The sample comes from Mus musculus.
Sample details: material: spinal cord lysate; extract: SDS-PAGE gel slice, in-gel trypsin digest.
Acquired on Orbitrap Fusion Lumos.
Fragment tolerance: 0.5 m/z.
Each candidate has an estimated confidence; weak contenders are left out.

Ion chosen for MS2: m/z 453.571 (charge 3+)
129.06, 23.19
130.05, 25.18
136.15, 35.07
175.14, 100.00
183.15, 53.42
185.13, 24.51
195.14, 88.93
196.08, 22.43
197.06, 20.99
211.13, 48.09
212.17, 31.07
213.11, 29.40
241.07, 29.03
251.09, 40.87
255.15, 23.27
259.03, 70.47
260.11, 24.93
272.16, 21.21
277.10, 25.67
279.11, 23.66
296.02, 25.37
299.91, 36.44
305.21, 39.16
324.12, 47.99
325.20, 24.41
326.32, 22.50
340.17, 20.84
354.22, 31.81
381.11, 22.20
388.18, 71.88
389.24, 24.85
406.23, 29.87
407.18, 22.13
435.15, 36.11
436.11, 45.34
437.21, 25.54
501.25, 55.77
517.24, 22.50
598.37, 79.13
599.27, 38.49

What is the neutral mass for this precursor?
Subtract 1.00728 from the m/z and multiply the result by 3: 1357.691 Da.

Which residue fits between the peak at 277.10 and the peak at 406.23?
The peaks are 129.13 apart, matching glutamate (E) with residue mass 129.04.

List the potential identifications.
* EM(ox)EELIPLVNR | 0.99

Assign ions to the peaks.
y1	175.14
y2-NH3	272.16
b2	277.10
y5++	299.91
b6++	381.11
y3	388.18
y3 isotope	389.24
b3	406.23
y4	501.25
b4-H2O	517.24
y5	598.37
y5 isotope	599.27